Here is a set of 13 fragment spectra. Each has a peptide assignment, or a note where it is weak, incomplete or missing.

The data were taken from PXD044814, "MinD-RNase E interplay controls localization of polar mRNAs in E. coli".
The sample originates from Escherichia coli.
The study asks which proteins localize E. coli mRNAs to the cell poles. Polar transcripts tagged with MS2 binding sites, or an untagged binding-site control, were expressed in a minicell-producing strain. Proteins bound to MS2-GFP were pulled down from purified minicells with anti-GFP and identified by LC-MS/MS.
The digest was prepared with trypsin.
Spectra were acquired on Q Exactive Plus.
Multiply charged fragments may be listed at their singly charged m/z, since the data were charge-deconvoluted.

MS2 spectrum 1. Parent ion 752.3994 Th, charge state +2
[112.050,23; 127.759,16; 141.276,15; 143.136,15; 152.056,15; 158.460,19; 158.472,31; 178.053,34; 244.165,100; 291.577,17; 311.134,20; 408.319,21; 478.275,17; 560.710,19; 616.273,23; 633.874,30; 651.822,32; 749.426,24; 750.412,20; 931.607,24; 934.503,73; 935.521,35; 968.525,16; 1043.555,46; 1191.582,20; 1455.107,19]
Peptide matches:
1. LAQQEGQTGLPHPK - 0.90
Modified residues: none
Chemical formula: C65H106N20O21
Monoisotopic mass: 1502.7841 Da
Precursor neutral mass: 1502.784 Da
Order not shown by the fragments: L1-E5, G6-Q7, T8-L10, P11-H12, P13-K14
Identified fragments:
  244.165 y2+
  934.503 y9+
  651.822 y12-NH3++
  749.426 y7+
  478.275 y4+

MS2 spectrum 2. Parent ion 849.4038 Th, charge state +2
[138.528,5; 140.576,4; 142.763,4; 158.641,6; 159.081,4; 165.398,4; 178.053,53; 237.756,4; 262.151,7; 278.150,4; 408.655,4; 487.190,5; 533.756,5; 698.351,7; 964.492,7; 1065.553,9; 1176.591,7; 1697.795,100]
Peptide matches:
1. (+42.01)-METTQTSTIASKDSR - 0.90
Modified residues: acetylation on the N-terminus
Chemical formula: C67H116N20O29S
Monoisotopic mass: 1696.7938 Da
Precursor neutral mass: 1696.793 Da
Order not shown by the fragments: M1-E2, T3-Q5, S7-D13, S14-R15
Identified fragments:
  1697.795 parent+
  1065.553 y10+
  262.151 y2+
  698.351 y13++
  1176.591 y11-NH3+
  964.492 y9+
  487.190 b4-H2O+

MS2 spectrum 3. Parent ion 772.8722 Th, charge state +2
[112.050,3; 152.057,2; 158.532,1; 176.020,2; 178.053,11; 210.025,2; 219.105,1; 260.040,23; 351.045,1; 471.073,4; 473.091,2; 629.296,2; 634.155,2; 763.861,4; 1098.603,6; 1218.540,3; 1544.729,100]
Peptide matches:
1. MADEHGTDKTIAQK - 0.60
Precursor neutral mass: 1543.730 Da
Identified fragments:
  1544.729 parent+
  1098.603 y10+
  763.861 parent-H2O++

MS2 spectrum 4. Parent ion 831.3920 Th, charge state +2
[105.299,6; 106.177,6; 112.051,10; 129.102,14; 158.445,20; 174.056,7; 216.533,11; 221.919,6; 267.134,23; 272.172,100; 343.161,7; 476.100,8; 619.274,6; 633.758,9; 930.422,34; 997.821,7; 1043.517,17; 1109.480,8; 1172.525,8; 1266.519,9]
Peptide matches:
1. AGVDFEIVNNESDPR - 0.90
Modified residues: none
Chemical formula: C70H108N20O27
Monoisotopic mass: 1660.7693 Da
Precursor neutral mass: 1660.769 Da
Order not shown by the fragments: A1-D4, F5-E6, V8-D13, P14-R15
Identified fragments:
  272.172 y2+
  930.422 y8+
  1043.517 y9+
  343.161 b4+
  619.274 b6+

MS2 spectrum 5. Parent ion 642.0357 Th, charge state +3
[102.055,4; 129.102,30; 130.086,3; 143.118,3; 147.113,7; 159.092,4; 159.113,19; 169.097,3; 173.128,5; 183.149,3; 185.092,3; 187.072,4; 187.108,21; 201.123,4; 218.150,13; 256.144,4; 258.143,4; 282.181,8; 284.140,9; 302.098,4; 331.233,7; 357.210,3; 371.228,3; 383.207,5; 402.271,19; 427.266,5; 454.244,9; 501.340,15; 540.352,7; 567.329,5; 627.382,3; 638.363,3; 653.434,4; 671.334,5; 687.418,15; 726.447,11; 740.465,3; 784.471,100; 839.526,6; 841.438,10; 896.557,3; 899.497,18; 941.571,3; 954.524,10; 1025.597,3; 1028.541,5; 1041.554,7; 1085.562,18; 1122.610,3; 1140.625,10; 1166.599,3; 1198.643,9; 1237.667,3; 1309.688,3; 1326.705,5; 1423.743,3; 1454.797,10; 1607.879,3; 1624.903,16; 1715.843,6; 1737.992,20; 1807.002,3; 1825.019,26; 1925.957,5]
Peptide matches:
1. VSLGLKQLGEDPWVAIAK - 0.99
Modified residues: none
Chemical formula: C89H146N22O25
Monoisotopic mass: 1923.0829 Da
Precursor neutral mass: 1923.085 Da
Order not shown by the fragments: none
Identified fragments:
  784.471 y7+
  129.102 y1-H2O+
  1825.019 y17+
  187.108 b2+
  1737.992 y16+
  159.113 a2+
  402.271 y4+
  899.497 y8+
  1085.562 y10+
  1624.903 y15+
  501.340 y5+
  687.418 y6+
  218.150 y2+
  726.447 b7+
  1454.797 y13+
  1140.625 b11+
  454.244 PWVA internal
  284.140 PW internal
  1198.643 y11+
  282.181 b3-H2O+
  147.113 y1+
  331.233 y3+
  839.526 b8+
  1326.705 y12+
  383.207 PWV internal
  1028.541 y9+
  427.266 GLKQ internal
  567.329 PWVAI internal
  187.072 GE internal
  102.055 immonium E
  256.144 PW-CO internal
  159.092 immonium W
  258.143 SLG internal
  302.098 GED internal
  201.123 y2-NH3+
  371.228 SLGL internal
  1807.002 y17-H2O+
  1423.743 b13+
  638.363 PWVAIA internal
  1309.688 y12-NH3+
  896.557 b9+
  1025.597 b10+
  1237.667 b12+
  357.210 b4+
  130.086 y1-NH3+
  1607.879 y15-NH3+
  1122.610 b11-H2O+
  169.097 b2-H2O+

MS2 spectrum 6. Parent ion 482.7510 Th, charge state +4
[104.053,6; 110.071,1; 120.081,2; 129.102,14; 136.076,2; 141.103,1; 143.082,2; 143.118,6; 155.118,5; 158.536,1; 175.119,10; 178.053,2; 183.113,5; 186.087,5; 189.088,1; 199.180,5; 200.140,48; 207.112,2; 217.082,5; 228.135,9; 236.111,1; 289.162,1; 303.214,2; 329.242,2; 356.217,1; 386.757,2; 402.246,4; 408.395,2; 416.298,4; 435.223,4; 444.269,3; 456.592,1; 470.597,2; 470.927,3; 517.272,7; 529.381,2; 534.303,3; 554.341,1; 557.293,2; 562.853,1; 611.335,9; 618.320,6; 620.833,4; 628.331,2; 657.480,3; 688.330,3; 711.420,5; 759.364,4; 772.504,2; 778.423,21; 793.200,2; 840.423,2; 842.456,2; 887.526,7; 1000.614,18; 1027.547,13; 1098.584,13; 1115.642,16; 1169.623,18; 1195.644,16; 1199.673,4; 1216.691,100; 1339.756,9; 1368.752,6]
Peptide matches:
1. LKAEDMAAANAMASHLRK - 0.99
Modified residues: none
Chemical formula: C80H138N26O25S2
Monoisotopic mass: 1926.9768 Da
Precursor neutral mass: 1926.975 Da
Order not shown by the fragments: L1-D5, N10-M12, A13-H15, R17-K18
Identified fragments:
  200.140 y3-NH3++
  1169.623 y11+
  129.102 y1-H2O+
  1027.547 y9+
  1098.584 y10+
  104.053 immonium M
  711.420 y6+
  620.833 y12++
  759.364 b7+
  416.298 y3+
  688.330 b6+
  303.214 y2+
  557.293 b5+
  110.071 immonium H
  356.217 y6++

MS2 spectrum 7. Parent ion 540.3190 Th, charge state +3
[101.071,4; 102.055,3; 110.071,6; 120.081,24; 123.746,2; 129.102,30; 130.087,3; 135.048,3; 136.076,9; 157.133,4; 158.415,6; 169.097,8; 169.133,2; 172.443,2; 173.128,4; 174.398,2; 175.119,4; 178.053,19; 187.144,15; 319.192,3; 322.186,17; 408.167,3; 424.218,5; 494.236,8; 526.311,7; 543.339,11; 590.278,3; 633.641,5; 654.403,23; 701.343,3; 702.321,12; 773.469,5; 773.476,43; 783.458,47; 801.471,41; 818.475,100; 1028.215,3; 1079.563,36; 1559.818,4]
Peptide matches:
1. LRAANKFPAIIYGGK - 0.90
Modified residues: none
Chemical formula: C76H123N21O18
Monoisotopic mass: 1617.9355 Da
Precursor neutral mass: 1617.935 Da
Order not shown by the fragments: L1-N5, P8-I11, Y12-K15
Identified fragments:
  818.475 y8+
  783.458 b7-H2O+
  773.476 a7+
  801.471 b7+
  129.102 y1-H2O+
  120.081 immonium F
  654.403 b6+
  136.076 immonium Y
  169.097 PA internal
  526.311 b5+
  424.218 y4+
  130.087 y1-NH3+
  319.192 b6-NH3++

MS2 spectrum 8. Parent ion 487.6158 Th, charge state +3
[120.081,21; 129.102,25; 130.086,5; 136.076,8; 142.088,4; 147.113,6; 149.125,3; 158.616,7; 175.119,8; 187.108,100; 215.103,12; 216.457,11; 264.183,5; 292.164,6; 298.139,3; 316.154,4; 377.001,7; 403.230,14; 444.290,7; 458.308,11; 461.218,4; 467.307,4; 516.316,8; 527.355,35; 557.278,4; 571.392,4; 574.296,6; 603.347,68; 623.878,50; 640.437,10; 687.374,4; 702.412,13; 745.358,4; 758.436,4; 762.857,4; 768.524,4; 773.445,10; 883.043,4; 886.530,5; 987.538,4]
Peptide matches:
1. DVDSIYKIPGLLK - 0.90
Modified residues: none
Chemical formula: C68H113N15O20
Monoisotopic mass: 1459.8286 Da
Precursor neutral mass: 1459.826 Da
Order not shown by the fragments: D1-V2, D3-Y6, P9-L12
Identified fragments:
  187.108 a2+
  623.878 y11++
  527.355 y5+
  129.102 y1-H2O+
  215.103 b2+
  640.437 y6+
  136.076 immonium Y
  147.113 y1+
  292.164 YK internal
  264.183 y5++
  130.086 y1-NH3+
  768.524 y7+

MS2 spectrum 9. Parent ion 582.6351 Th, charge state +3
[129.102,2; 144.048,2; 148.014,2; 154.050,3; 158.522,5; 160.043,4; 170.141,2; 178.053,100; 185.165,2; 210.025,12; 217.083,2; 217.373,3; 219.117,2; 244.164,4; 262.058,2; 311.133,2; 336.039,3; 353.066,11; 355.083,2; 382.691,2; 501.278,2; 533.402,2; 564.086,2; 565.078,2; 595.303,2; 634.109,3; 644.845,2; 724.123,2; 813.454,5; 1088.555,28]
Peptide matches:
1. SEQLVTPENVTTKDGK - 0.90
Modified residues: none
Chemical formula: C73H124N20O29
Monoisotopic mass: 1744.8843 Da
Precursor neutral mass: 1744.883 Da
Order not shown by the fragments: S1-E2, Q3-L4, P7-K16
Identified fragments:
  1088.555 y10+
  217.083 b2+
  129.102 y1-H2O+
  595.303 y11++
  644.845 y12++

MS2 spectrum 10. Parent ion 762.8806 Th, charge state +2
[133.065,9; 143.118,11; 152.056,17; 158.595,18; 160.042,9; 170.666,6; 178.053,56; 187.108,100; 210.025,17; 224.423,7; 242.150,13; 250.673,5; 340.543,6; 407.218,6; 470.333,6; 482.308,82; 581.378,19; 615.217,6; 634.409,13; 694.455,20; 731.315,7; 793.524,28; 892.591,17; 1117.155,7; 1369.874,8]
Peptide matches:
1. LQPDEDGIGATLQPA - 0.60
Precursor neutral mass: 1523.747 Da
Identified fragments:
  187.108 y2+
  242.150 b2+

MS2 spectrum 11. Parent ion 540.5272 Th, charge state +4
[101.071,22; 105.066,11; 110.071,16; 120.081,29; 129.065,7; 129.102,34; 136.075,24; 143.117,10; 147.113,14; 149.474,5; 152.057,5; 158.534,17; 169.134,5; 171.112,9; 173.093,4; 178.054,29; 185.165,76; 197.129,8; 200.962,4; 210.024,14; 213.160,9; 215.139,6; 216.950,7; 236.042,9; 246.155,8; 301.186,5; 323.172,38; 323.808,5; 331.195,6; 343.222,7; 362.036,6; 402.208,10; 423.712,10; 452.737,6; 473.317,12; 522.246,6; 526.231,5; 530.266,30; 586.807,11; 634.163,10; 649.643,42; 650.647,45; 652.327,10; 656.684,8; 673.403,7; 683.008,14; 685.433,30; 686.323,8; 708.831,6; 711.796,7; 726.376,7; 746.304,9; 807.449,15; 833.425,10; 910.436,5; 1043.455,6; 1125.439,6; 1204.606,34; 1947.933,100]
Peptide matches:
1. LVGAAAERGDSLDAC(+57.02)AELGRK - 0.90
Modified residues: carbamidomethylation on C15
Chemical formula: C88H151N29O32S
Monoisotopic mass: 2158.0801 Da
Precursor neutral mass: 2158.080 Da
Order not shown by the fragments: L1-V2, G3-D13, A16-E17, L18-R20
Identified fragments:
  185.165 a2+
  649.643 y19+++
  129.102 y1-H2O+
  807.449 b9-H2O+
  147.113 y1+
  473.317 y4+
  833.425 y7+
  213.160 b2+
  673.403 y6+
  452.737 y8++

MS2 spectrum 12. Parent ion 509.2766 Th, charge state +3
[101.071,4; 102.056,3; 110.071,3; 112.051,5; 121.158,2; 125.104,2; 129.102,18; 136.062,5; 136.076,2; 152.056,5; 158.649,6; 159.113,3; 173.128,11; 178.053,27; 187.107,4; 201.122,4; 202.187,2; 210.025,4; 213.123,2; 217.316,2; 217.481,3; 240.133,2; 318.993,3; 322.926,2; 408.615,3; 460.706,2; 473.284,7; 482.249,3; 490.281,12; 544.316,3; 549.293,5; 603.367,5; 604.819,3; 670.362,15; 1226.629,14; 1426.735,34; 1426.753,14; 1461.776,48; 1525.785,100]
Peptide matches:
1. VSLEKNDHLMLAR - 0.99
Modified residues: none
Chemical formula: C65H112N20O20S
Monoisotopic mass: 1524.8082 Da
Precursor neutral mass: 1524.808 Da
Order not shown by the fragments: K5-H8, M10-R13
Identified fragments:
  670.362 y11++
  1426.753 y12+
  1226.629 y10+
  490.281 y4+
  549.293 y9++
  603.367 y5+
  187.107 b2+
  102.056 immonium E
  159.113 a2+
  604.819 y10-H2O++
  110.071 immonium H

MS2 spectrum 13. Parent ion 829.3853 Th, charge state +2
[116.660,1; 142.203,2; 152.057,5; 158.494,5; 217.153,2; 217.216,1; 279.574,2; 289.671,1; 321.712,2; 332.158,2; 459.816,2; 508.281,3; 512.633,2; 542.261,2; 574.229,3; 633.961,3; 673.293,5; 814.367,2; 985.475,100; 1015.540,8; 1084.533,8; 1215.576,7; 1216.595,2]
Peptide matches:
1. AADGQMVPFSAFSSSR - 0.60
Precursor neutral mass: 1656.756 Da
Identified fragments:
  985.475 y9+
  1084.533 y10+
  1215.576 y11+
  673.293 b7+
  574.229 b6+
  332.158 y3-NH3+